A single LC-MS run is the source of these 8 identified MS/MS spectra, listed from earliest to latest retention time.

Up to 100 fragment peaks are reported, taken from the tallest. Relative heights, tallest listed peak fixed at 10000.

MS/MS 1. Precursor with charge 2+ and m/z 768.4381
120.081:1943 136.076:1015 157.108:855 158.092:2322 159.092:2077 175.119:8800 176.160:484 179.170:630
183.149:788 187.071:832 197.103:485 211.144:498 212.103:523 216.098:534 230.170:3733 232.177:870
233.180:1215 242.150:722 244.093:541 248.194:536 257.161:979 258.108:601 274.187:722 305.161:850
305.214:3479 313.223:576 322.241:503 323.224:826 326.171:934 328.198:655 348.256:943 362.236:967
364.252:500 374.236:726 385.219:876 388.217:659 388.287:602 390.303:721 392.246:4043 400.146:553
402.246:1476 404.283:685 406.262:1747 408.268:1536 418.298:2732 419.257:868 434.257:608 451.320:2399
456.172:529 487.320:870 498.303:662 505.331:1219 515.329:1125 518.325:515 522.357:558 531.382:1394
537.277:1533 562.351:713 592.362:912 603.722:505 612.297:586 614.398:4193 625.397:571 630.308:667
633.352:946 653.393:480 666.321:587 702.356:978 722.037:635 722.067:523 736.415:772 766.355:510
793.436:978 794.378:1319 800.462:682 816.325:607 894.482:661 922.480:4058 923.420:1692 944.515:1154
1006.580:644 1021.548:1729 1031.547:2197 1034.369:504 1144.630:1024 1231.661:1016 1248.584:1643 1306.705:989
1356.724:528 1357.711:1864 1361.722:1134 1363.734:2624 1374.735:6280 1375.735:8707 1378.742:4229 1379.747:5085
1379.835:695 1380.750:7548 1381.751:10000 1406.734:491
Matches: {"[TMTpro]-SLSGSGEVLGAVR": "confident, 99%"}
Observed mass: 1534.862 Da
Peak labels: y1 175.119; y6 614.398; b7 922.480; b1 392.246; whole tag 305.214; y1-NH3 158.092; y11 1031.547; b8 1021.548; y4 402.246; b2 505.331; y10 944.515; y5 515.329; y12 1144.630; y2-NH3 257.161; b6 793.436; b3 592.362; y4-NH3 385.219; b2-H2O 487.320; y1-H2O 157.108; b5 736.415; internal LGA 242.150; y2 274.187; y8 800.462; y5-NH3 498.303; a7 894.482; y3-NH3 328.198; a1 364.252

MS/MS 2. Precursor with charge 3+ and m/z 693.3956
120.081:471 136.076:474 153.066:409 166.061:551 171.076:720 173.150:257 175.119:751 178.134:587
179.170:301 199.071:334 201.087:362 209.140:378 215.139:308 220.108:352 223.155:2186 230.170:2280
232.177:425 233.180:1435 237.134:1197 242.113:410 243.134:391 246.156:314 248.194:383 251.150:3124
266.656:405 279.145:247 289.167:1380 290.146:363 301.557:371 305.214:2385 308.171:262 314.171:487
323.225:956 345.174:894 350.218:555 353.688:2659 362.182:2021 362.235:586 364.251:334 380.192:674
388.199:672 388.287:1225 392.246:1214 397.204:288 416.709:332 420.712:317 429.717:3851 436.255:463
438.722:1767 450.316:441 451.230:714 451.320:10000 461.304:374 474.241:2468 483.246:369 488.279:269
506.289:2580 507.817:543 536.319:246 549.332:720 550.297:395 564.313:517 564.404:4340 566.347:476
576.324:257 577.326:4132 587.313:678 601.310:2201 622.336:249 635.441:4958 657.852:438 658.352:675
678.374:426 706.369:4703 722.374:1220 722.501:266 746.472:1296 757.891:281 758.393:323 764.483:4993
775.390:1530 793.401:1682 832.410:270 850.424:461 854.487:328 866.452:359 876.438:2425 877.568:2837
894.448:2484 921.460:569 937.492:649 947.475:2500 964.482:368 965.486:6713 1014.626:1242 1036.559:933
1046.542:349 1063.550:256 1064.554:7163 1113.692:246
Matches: {"[TMTpro]-SNAESTAVHLEALK[TMTpro]": "confident, 99%"}
Observed mass: 2077.165 Da
Peak labels: y1 451.320; b8 1064.554; b7 965.486; y4 764.483; y3 635.441; b4 706.369; y2 564.404; b3 577.326; internal HL 251.150; y5 877.568; b2 506.289; b7-H2O 947.475; b6 894.448; b6-H2O 876.438; whole tag 305.214; b9^2+ 601.310; internal HL-CO 223.155; internal HLE-H2O 362.182; b5 793.401; b5-H2O 775.390; y4-H2O 746.472; y6 1014.626; b11^2+ 722.374; b1 392.246; internal VH 237.134; a8 1036.559; a3 549.332; internal HLEA 451.230; b10^2+ M+1 658.352; internal HLE 380.192; a7 937.492; internal VHL 350.218; y6^2+ 507.817; internal LEA 314.171; b10^2+ 657.852; a4 678.374; internal LE 243.134; internal VH-CO 209.140; internal AE 201.087; a6 866.452; b8-H2O 1046.542; a1 364.251; b12^2+ M+1 758.393; internal LE-CO 215.139; b12^2+ 757.891; b2-H2O 488.279; internal AVH 308.171; y7 1113.692

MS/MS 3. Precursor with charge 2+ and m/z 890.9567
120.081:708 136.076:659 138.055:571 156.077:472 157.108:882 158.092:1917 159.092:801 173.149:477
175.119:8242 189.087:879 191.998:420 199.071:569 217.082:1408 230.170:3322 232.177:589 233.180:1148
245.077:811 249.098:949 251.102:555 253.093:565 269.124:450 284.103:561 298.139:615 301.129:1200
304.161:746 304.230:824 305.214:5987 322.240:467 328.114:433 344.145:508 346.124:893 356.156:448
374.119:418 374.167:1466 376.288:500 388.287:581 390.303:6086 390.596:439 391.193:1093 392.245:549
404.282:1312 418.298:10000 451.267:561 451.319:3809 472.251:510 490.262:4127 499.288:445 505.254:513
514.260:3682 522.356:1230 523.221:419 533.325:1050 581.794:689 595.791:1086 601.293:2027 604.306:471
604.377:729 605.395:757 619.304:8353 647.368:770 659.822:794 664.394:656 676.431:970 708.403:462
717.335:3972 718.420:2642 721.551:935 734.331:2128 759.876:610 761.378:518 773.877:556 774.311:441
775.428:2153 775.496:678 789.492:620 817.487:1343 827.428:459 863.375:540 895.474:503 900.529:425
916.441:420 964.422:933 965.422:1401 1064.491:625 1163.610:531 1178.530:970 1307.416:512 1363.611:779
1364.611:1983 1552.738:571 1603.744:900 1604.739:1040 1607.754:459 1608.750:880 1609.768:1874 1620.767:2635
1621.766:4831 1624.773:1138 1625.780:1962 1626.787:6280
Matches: {"[TMTpro]-LWNVTEDEVSER": "confident, 99%"}
Observed mass: 1779.899 Da
Peak labels: b1 418.298; y5 619.304; y1 175.119; a1 390.303; whole tag 305.214; y4 490.262; b3 718.420; y6 734.331; y5-H2O 601.293; y1-NH3 158.092; y3-NH3 374.167; b4 817.487; y3 391.193; y8 964.422; internal TED 346.124; y1-H2O 157.108; immonium W 159.092; y11 1363.611; y2 304.161; b2 604.377; a4 789.492; y7 863.375; y4-H2O 472.251; internal DEV 344.145; internal TED-H2O 328.114; b5-H2O 900.529; internal EDE 374.119

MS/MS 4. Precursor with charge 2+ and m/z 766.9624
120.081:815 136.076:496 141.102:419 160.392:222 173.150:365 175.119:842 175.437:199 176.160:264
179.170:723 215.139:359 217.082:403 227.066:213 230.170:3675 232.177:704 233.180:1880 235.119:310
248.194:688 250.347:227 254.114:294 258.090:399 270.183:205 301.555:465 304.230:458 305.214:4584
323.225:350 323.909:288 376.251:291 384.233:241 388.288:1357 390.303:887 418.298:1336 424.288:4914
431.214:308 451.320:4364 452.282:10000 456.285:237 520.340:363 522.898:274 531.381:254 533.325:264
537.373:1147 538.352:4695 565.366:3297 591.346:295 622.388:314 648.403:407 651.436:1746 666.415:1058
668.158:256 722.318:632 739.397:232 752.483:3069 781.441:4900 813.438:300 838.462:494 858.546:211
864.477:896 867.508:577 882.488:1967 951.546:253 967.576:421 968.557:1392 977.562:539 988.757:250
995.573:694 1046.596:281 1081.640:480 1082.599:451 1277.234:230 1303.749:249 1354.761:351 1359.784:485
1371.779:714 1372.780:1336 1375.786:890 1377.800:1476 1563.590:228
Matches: {"[TMTpro]-FITDTLSK[TMTpro]": "confident, 99%"}
Observed mass: 1531.910 Da
Peak labels: b1 452.282; a1 424.288; b4 781.441; y2 538.352; whole tag 305.214; y1 451.320; b2 565.366; y4 752.483; b5 882.488; y3 651.436; y6 968.557; a2 537.373; b3 666.415; b5-H2O 864.477; immonium F 120.081; b6 995.573; y5 867.508; b6-H2O 977.562; y7 1081.640; b7 1082.599; a6 967.576; b3-H2O 648.403; internal TD 217.082; y2-H2O 520.340; internal IT 215.139; internal ITDT 431.214

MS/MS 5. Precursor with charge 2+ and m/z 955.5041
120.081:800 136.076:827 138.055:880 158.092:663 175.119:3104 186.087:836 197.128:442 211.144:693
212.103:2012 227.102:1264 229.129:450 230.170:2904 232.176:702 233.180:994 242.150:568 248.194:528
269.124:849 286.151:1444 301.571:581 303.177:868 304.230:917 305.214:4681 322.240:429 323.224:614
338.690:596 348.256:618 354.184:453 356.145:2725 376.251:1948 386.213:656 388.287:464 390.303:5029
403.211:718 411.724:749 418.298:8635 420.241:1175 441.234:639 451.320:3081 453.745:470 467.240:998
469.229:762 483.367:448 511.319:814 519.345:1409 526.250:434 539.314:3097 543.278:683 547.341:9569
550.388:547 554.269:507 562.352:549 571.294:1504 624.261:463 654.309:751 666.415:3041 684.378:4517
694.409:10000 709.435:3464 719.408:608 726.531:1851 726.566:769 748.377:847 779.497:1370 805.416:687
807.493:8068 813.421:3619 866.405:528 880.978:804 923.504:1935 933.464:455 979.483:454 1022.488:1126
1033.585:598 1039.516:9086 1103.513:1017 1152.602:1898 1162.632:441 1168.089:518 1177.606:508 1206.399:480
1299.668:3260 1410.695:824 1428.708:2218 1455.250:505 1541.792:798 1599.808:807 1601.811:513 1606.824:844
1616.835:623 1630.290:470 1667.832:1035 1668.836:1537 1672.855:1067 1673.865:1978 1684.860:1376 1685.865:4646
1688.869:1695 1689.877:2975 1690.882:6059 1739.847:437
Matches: {"[TMTpro]-LEFLPEEIGQM[Oxidation]QR": "confident, 99%"}
Observed mass: 1908.994 Da
Peak labels: b3 694.409; b2 547.341; y9-CH4SO 1039.516; b1 418.298; b4 807.493; a1 390.303; whole tag 305.214; y6-CH4SO 684.378; y7-CH4SO 813.421; y11-CH4SO 1299.668; y1 175.119; a3 666.415; internal PEE 356.145; y12-CH4SO 1428.708; precursor-CH4SO^2+ 923.504; y10-CH4SO 1152.602; y5-CH4SO 571.294; y2-NH3 286.151; a2 519.345; a4 779.497; y9 1103.513; y2 303.177; y6 748.377; immonium F 120.081; internal LPEE 469.229; internal PEEIGQ 654.309; y1-NH3 158.092; y3-CH4SO 386.213; b6 1033.585; b7 1162.632; internal PEEIG 526.250

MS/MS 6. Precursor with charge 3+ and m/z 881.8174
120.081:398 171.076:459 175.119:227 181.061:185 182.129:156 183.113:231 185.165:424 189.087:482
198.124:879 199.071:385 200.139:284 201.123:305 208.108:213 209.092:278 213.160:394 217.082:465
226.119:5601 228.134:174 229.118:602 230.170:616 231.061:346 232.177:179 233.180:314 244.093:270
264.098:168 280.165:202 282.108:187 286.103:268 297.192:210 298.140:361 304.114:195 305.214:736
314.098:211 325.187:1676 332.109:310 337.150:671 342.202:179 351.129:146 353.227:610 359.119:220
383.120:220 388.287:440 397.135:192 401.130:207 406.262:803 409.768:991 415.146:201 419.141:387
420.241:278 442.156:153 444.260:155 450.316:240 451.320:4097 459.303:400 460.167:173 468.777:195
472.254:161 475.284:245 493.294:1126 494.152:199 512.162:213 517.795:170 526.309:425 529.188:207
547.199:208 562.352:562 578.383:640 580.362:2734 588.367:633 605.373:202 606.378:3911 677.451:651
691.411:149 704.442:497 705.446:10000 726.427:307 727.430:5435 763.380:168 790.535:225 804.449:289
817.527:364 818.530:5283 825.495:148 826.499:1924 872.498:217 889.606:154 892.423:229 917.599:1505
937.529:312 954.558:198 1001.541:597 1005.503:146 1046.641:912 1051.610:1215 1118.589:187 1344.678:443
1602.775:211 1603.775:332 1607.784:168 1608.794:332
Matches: {"[TMTpro]-TSLVIVESTDDQPQVFEK[TMTpro]": "confident, 99%"}
Observed mass: 2642.430 Da
Peak labels: b4 705.446; internal QP 226.119; y3 727.430; b5 818.530; y1 451.320; b3 606.378; y2 580.362; y4 826.499; internal PQV 325.187; b6 917.599; y6 1051.610; b2 493.294; b7 1046.641; internal QP-CO 198.124; b1 406.262; whole tag 305.214; a4 677.451; a3 578.383; b3-H2O 588.367; internal VE 229.118; y2-H2O 562.352; internal ST 189.087; internal ES 217.082; internal ST-H2O 171.076; y6^2+ 526.309; internal LV-CO 185.165; immonium F 120.081; internal LV 213.160; internal STDD 419.141; internal ES-H2O 199.071; internal DD 231.061; y5-NH3 937.529; internal TDD 332.109; internal SL 201.123; internal QV-CO 200.139; internal DQ 244.093; internal STD-H2O 286.103; b2-H2O 475.284; internal SL-H2O 183.113; a5 790.535; internal DDQ 359.119; internal TDD-H2O 314.098; y5 954.558; y5-H2O^2+ 468.777; internal STD 304.114; internal IVE 342.202; internal QV 228.134; internal TDDQ 460.167; y6-NH3^2+ 517.795; internal PQVF 472.254; a6 889.606
Further peaks fit a co-eluting peptide: [TMTpro]-DVEDEILWVGER (2+), giving y1 175.119; b4 763.380; y7 872.498; b5 892.423; y8 1001.541; b6 1005.503; b7 1118.589; y11 1344.678

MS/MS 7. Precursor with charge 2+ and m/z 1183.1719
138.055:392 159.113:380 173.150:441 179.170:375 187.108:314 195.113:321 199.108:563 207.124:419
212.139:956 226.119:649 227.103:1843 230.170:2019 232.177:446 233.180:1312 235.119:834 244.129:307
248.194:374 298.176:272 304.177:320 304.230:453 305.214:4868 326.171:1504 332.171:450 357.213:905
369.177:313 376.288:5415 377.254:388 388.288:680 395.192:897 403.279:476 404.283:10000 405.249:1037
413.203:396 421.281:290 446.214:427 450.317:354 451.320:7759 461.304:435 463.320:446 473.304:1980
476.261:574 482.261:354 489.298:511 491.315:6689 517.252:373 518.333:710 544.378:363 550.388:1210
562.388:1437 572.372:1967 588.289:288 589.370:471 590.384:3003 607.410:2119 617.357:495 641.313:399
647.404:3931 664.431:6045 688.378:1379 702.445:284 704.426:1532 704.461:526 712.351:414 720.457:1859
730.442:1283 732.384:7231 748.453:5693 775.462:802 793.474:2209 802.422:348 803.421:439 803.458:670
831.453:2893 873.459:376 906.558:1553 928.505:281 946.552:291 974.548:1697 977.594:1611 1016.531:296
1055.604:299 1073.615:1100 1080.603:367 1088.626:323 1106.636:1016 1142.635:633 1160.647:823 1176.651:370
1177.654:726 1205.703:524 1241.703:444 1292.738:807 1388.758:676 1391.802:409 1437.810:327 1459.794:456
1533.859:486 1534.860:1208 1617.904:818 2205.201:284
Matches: {"[TMTpro]-VSVGTPEVSVEALEGGVK[TMTpro]": "confident, 99%"}
Observed mass: 2364.329 Da
Peak labels: b1 404.283; y1 451.320; b2 491.315; y4 664.431; b5 748.453; a1 376.288; whole tag 305.214; b4 647.404; b3 590.384; y5 793.474; y3 607.410; b2-H2O 473.304; b3-H2O 572.372; a5 720.457; internal PE 227.103; b7 974.548; y7 977.594; y6 906.558; internal PEV 326.171; a3 562.388; b5-H2O 730.442; y2 550.388; b8 1073.615; y8 1106.636; b9 1160.647; y13 1617.904; y10 1292.738; y5-H2O 775.462; b11 1388.758; internal SVG-H2O 226.119; b9-H2O 1142.635; internal TP 199.108; y9 1205.703; b12 1459.794; a2 463.320; b10-H2O 1241.703; y11 1391.802; internal PEVSVE 641.313; internal PEVS 413.203; internal SV-CO 159.113; y8-H2O 1088.626; internal SV 187.108; internal SVG 244.129; b8-H2O 1055.604; a7 946.552

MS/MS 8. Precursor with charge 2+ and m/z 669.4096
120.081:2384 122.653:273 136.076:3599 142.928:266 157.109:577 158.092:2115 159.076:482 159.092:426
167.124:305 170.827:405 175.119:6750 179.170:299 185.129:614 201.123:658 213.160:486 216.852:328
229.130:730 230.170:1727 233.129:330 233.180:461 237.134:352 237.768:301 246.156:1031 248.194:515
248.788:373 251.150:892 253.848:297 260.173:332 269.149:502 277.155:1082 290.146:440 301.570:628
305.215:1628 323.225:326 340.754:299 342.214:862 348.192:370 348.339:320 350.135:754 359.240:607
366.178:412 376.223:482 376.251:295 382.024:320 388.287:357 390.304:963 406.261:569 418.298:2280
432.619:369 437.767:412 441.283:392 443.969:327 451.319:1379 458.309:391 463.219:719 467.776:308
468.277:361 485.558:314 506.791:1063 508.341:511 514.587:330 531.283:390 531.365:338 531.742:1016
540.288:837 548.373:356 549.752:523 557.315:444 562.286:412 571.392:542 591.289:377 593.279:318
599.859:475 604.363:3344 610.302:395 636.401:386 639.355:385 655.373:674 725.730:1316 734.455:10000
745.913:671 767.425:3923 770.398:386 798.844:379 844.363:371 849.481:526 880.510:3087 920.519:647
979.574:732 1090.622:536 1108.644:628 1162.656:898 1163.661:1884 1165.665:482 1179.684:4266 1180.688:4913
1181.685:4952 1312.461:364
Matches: {"[TMTpro]-LADYLVLAR": "confident, 99%"}
Observed mass: 1336.805 Da
Peak labels: y6 734.455; y1 175.119; b4 767.425; immonium Y 136.076; b3 604.363; b5 880.510; b1 418.298; y1-NH3 158.092; whole tag 305.215; internal YL 277.155; y2 246.156; a1 390.304; y3-NH3 342.214; internal ADY 350.135; b6 979.574; y2-NH3 229.130; internal ADYL 463.219; y8 920.519; internal LA 185.129; y3 359.240; y1-H2O 157.109; y5 571.392; y7 849.481; internal LV 213.160; internal YLV 376.223; y4-NH3 441.283; y4 458.309

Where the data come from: Sample organism: Rattus norvegicus. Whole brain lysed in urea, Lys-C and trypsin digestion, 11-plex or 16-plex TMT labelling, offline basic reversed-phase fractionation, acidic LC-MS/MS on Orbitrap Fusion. Recorded for this sample: material: whole brain. Digest: trypsin. Measured on Orbitrap Fusion (HCD).